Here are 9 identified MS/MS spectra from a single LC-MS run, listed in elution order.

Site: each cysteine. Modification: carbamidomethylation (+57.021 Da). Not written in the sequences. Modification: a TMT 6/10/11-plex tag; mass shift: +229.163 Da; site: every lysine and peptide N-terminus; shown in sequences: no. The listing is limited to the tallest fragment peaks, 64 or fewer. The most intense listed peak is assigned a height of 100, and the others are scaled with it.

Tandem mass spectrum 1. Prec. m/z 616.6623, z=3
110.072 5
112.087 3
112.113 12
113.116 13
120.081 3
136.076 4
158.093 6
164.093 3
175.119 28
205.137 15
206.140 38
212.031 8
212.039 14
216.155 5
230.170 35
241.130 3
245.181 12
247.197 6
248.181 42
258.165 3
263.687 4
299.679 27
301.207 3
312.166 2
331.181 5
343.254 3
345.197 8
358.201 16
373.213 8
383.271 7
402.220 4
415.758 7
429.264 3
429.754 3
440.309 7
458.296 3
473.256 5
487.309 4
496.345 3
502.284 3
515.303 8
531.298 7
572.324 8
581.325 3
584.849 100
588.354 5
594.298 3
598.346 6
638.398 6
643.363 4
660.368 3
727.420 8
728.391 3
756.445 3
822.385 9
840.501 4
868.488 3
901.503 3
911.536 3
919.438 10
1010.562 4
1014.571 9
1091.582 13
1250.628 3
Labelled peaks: 175.119 is y1+ +R, 594.298 is y5+, 822.385 is y8+ +GGN, 919.438 is y9+ +P, 1250.628 is y12+ +FIA, 598.346 is b3+ +RPD, 299.679 is b3++, 373.213 is b4++ +F, 429.754 is b5++ +I, 158.093 is y1-NH3+, 581.325 is b3-NH3+, 728.391 is b4-NH3+, 840.501 is b5-H2O+, 911.536 is b6-H2O+, 112.087 is R-NH3 immonium, 120.081 is F immonium, 136.076 is Y immonium, 230.170 is intact tag
Top candidate: RPDFIAPGGNAYGQR (confident, 99%)
Elemental formula: C79[13C]4H127N24[15N]O23; Bond coverage: 7 of 14; Order taken from the database: R1-D3, G8-N10, A11-Q14

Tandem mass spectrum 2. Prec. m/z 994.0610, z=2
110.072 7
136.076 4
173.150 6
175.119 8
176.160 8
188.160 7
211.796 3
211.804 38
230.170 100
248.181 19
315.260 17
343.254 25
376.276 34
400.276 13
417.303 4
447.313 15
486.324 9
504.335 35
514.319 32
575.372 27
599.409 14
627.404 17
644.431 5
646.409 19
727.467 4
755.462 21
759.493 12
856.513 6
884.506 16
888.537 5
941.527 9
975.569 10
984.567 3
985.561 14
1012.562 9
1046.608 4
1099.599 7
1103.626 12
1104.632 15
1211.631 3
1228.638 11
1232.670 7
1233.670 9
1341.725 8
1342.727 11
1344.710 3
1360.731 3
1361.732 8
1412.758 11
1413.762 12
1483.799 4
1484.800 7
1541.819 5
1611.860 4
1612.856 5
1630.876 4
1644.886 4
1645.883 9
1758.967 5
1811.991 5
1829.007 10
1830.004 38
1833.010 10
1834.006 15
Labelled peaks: 376.276 is y1+ +K, 447.313 is y2+ +A, 504.335 is y3+ +G, 575.372 is y4+ +A, 646.409 is y5+ +A, 759.493 is y6+ +L, 888.537 is y7+ +E, 975.569 is y8+ +S, 1046.608 is y9+ +A, 1103.626 is y10+ +G, 1232.670 is y11+ +E, 1360.731 is y12+ +Q, 1644.886 is y15+ +GNL, 343.254 is b1+ +L, 400.276 is b2+ +G, 514.319 is b3+ +N, 627.404 is b4+ +L, 755.462 is b5+ +Q, 884.506 is b6+ +E, 941.527 is b7+ +G, 1012.562 is b8+ +A, 1099.599 is b9+ +S, 1228.638 is b10+ +E, 1341.725 is b11+ +L, 1412.758 is b12+ +A, 1483.799 is b13+ +A, 1611.860 is b15+ +GA, 1342.727 is y12-H2O+, 315.260 is a1+, 486.324 is a3+, 599.409 is a4+, 727.467 is a5+, 856.513 is a6+, 984.567 is a8+, 985.561 is precursor-NH3++, 230.170 is intact tag, 1104.632 is y10+ isotope, 1233.670 is y11+ isotope, 1413.762 is b12+ isotope, 1484.800 is b13+ isotope, 1612.856 is b15+ isotope
Top candidate: LGNLQEGASELAAGAK (confident, 99%)
Elemental formula: C80[13C]8H149N21[15N]2O28; Bond coverage: 15 of 15; Order taken from the database: none

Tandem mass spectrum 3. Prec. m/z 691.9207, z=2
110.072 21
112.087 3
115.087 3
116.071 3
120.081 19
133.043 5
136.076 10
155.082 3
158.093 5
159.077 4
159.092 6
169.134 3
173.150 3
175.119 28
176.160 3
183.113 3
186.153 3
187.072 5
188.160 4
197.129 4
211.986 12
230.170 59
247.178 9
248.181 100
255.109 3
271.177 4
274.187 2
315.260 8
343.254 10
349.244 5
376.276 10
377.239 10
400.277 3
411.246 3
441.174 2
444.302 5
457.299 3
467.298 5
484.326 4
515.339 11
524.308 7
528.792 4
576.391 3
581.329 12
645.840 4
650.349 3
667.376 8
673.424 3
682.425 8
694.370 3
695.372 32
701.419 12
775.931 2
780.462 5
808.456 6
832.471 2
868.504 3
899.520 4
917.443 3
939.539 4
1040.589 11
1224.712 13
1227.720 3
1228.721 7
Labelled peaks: 175.119 is y1+ +R, 484.326 is y4+ +PVI, 682.425 is y6+ +PT, 868.504 is y7+ +W, 939.539 is y8+ +A, 1040.589 is y9+ +T, 343.254 is b1+ +I, 444.302 is b2+ +T, 515.339 is b3+ +A, 701.419 is b4+ +W, 899.520 is b6+ +PT, 158.093 is y1-NH3+, 271.177 is y2-NH3+, 467.298 is y4-NH3+, 780.462 is b5-H2O+, 315.260 is a1+, 673.424 is a4+, 112.087 is R-NH3 immonium, 159.092 is W immonium, 230.170 is intact tag
Top candidate: ITAWPTPVIR (confident, 99%)
Elemental formula: C63[13C]4H108N15[15N]O15; Bond coverage: 6 of 9; Order taken from the database: P5-T6, P7-I9

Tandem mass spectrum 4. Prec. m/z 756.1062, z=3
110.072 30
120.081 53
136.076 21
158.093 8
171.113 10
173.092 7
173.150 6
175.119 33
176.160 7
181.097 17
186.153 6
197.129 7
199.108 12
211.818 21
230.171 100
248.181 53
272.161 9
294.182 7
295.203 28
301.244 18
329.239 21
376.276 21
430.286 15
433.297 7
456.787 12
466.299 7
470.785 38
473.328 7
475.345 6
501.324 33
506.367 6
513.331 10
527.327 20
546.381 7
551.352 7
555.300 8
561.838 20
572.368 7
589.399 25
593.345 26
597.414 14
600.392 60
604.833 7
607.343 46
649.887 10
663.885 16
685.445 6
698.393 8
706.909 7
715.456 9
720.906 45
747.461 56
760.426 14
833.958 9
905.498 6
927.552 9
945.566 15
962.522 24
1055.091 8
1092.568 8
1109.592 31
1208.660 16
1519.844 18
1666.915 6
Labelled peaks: 175.119 is y1+ +R, 589.399 is y3+ +GK, 295.203 is y3++, 905.498 is y7+, 962.522 is y8+ +G, 1109.592 is y9+ +F, 555.300 is y9++, 1208.660 is y10+ +V, 604.833 is y10++, 1519.844 is y13+ +PTL, 760.426 is y13++, 1666.915 is y14+ +F, 833.958 is y14++, 329.239 is b1+ +V, 430.286 is b2+ +T, 501.324 is b3+ +A, 600.392 is b4+ +V, 747.461 is b5+ +F, 945.566 is b7+ +PT, 158.093 is y1-NH3+, 572.368 is y3-NH3+, 1092.568 is y9-NH3+, 927.552 is b7-H2O+, 301.244 is a1+, 473.328 is a3+, 171.113 is int AV, 173.092 is int TA, 181.097 is int PT-H2O, 199.108 is int PT, 272.161 is int TAV, 120.081 is F immonium, 230.171 is intact tag
Top candidate: VTAVFPTLVFGGGSDGKR (confident, 99%)
Elemental formula: C98[13C]8H170N24[15N]2O28; Bond coverage: 12 of 17; Order taken from the database: P6-T7, G12-D15, G16-K17

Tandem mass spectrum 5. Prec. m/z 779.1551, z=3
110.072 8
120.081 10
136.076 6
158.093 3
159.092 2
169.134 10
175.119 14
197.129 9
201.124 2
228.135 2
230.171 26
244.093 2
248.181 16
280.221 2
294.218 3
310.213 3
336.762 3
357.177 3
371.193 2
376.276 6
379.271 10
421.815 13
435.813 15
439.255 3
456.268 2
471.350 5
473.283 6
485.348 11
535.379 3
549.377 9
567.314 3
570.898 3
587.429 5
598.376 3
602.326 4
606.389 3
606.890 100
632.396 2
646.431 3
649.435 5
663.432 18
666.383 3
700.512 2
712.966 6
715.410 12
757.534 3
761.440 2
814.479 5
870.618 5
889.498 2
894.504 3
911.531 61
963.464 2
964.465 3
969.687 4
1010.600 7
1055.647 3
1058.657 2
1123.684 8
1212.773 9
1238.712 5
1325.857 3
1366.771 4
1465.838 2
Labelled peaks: 175.119 is y1+ +R, 473.283 is y4+ +QVA, 602.326 is y5+ +E, 715.410 is y6+ +L, 814.479 is y7+ +V, 911.531 is y8+ +P, 456.268 is y8++, 1010.600 is y9+ +V, 1123.684 is y10+ +L, 1238.712 is y11+ +D, 1366.771 is y12+ +Q, 1465.838 is y13+ +V, 587.429 is b1+ +K, 294.218 is b1++, 700.512 is b2+ +I, 757.534 is b3+ +G, 379.271 is b3++, 870.618 is b4+ +L, 435.813 is b4++, 969.687 is b5+ +V, 485.348 is b5++, 549.377 is b6++ +Q, 1212.773 is b7+ +D, 606.890 is b7++, 1325.857 is b8+ +L, 663.432 is b8++, 712.966 is b9++ +V, 158.093 is y1-NH3+, 894.504 is y8-NH3+, 598.376 is b7-NH3++, 169.134 is int VP-CO, 197.129 is int VP, 228.135 is int VQ, 244.093 is int QD, 310.213 is int LVP, 357.177 is int QDL, 371.193 is int LEQ, 439.255 is int PVLE, 567.314 is int PVLEQ, 666.383 is int PVLEQV, 230.171 is intact tag
Top candidate: KIGLVQDLVPVLEQVAR (confident, 99%)
Elemental formula: C101[13C]8H189N25[15N]2O28; Bond coverage: 14 of 16; Order taken from the database: Q14-A16

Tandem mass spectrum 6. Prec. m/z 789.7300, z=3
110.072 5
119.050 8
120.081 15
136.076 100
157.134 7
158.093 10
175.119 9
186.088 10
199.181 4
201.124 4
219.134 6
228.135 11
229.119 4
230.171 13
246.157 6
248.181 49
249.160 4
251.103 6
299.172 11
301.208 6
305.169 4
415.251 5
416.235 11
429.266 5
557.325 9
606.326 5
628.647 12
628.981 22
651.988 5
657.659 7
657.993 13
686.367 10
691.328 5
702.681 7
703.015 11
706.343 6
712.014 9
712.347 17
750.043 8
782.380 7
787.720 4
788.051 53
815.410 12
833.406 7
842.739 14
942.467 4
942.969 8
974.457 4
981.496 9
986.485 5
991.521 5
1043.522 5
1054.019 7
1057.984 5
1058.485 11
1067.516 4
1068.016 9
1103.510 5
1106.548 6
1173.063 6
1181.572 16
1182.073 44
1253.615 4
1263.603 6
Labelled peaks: 175.119 is y1+ +R, 246.157 is y2+ +A, 991.521 is y8+, 1106.548 is y9+ +D, 1253.615 is y10+ +F, 301.208 is b1+ +A, 429.266 is b3+ +AG, 557.325 is b4+ +Q, 686.367 is b5+ +E, 815.410 is b6+ +E, 1043.522 is b8+ +LD, 158.093 is y1-NH3+, 120.081 is F immonium, 230.171 is intact tag
Top candidate: AAGQEELDAFDFQELVEAR (probable, 90%)
Elemental formula: C101[13C]4H160N25[15N]O36; Bond coverage: 11 of 18; Order taken from the database: A2-G3, L7-D8, F12-E17

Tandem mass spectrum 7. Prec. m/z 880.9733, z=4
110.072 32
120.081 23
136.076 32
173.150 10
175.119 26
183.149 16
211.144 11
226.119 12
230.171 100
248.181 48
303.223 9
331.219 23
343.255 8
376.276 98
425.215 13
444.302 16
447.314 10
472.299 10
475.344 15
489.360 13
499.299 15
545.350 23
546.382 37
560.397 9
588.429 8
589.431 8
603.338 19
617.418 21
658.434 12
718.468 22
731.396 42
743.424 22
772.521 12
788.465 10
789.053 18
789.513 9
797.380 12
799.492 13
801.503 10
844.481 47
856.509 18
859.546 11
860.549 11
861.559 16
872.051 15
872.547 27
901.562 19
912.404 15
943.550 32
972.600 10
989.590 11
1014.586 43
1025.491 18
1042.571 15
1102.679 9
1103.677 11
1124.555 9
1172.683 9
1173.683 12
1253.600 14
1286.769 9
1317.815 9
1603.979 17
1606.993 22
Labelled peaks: 376.276 is y1+ +K, 489.360 is y2+ +I, 546.382 is y3+ +G, 617.418 is y4+ +A, 718.468 is y5+ +T, 472.299 is b2+ +EI, 603.338 is b3+ +M, 731.396 is b4+ +Q, 844.481 is b5+ +L, 943.550 is b6+ +V, 1014.586 is b7+ +A, 801.503 is y6-CH4SO+, 331.219 is a1+, 444.302 is a2+, 226.119 is int PAG, 136.076 is Y immonium, 230.171 is intact tag
Top candidate: EIMQLVAPAGPM[+15.9949]YQAGTLSGNPLAM[+15.9949]TAGIK (probable, 90%)
Elemental formula: C149[13C]8H260N36[15N]2O46S3; Bond coverage: 11 of 29; Order taken from the database: E1-I2, P8-M25
Looks chimeric with: TLTLLEAAELVK (2+), giving 475.344 is y2+, 545.350 is b3+, 588.429 is y3+, 658.434 is b4+, 859.546 is y6+

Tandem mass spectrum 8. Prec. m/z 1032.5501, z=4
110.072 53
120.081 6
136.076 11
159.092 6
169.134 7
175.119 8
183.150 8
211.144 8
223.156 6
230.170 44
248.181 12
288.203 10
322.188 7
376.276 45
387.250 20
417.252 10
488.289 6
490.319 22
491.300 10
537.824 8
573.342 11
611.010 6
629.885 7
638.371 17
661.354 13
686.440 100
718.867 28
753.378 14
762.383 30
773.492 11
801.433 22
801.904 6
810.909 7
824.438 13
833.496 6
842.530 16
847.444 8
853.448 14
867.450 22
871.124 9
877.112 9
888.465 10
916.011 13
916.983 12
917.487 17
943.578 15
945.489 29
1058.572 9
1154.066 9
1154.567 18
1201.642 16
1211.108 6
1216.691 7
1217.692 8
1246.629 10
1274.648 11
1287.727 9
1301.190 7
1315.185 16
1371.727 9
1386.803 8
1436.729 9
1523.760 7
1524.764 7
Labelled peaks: 376.276 is y1+ +K, 490.319 is y2+ +N, 686.440 is y4+ +PV, 842.530 is y6+ +GV, 943.578 is y7+ +T, 1216.691 is y9+ +SW, 1287.727 is y10+ +A, 1386.803 is y11+ +V, 773.492 is b3+ +KAD, 387.250 is b3++, 661.354 is b9++, 1436.729 is b10+ +D, 718.867 is b10++, 1523.760 is b11+ +S, 762.383 is b11++, 810.909 is b12++ +P, 867.450 is b13++ +I, 916.983 is b14++ +V, 1154.066 is b18++, 753.378 is b11-H2O++, 801.904 is b12-H2O++, 183.150 is int PI-CO, 211.144 is int PI, 322.188 is int IAH, 110.072 is H immonium, 159.092 is W immonium, 230.170 is intact tag, 917.487 is b14++ isotope, 1154.567 is b18++ isotope, 1217.692 is y9+ isotope, 1524.764 is b11+ isotope
Top candidate: KADGTSSTDDSPIVTEEDIAHIVASWTGVPVNK (confident, 99%)
Elemental formula: C172[13C]12H295N42[15N]3O61; Bond coverage: 16 of 32; Order taken from the database: K1-D3, G4-D9, T15-D18, I19-I22, S25-W26, G28-V29, P30-V31

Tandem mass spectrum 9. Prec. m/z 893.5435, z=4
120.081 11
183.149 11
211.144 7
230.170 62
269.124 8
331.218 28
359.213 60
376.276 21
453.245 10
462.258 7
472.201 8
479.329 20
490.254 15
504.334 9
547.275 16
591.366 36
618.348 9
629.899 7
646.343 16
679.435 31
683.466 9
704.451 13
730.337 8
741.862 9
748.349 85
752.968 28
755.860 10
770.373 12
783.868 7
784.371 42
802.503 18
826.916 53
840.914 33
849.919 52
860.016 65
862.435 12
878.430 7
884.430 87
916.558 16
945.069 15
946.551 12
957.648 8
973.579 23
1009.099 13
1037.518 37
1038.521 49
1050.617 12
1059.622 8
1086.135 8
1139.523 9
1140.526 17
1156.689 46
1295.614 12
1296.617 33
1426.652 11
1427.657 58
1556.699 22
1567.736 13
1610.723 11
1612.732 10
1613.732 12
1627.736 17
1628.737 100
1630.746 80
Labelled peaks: 376.276 is y1+ +K, 504.334 is y2+ +Q, 591.366 is y3+ +S, 704.451 is y4+ +I, 946.551 is y6+ +NQ, 1156.689 is y8+ +PI, 957.648 is b5+, 479.329 is b5++, 629.899 is b8++ +PFG, 679.435 is b9++ +V, 752.968 is b10++ +F, 802.503 is b11++ +V, 860.016 is b12++ +D, 916.558 is b13++ +L, 945.069 is b14++ +G, 973.579 is b15++ +G, 1009.099 is b16++ +A, 1050.617 is b17-H2O++, 1086.135 is b18-H2O++, 453.245 is int PINQ, 120.081 is F immonium, 230.170 is intact tag
Top candidate: VTGLKPFGVFVDLGGATALLPINQISQK (confident, 98%)
Elemental formula: C158[13C]12H279N36[15N]3O43; Bond coverage: 16 of 27; Order taken from the database: V1-K5, P6-G8, T17-L20, P21-I22, N23-Q24

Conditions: Species sampled: Synechococcus elongatus PCC 7942 = FACHB-805. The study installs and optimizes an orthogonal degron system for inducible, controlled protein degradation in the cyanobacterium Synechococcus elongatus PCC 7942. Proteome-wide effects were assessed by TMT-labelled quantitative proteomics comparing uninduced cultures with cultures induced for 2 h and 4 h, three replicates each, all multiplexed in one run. Acetone precipitation, TFE-assisted reduction/alkylation, trypsin/LysC digestion, C18 StageTip cleanup, TMT labelling and pooling; nanoLC C18 125-min gradient on Q Exactive HF-X, top-15 HCD DDA. Conditions of this sample: strain: PCC 7942; method: TMT labelling, nanoLC-MS/MS Q Exactive HF-X, HCD DDA; mixed conditions: uninduced, 2 h induced, 4 h induced degron system (3 replicates each). Digest: trypsin.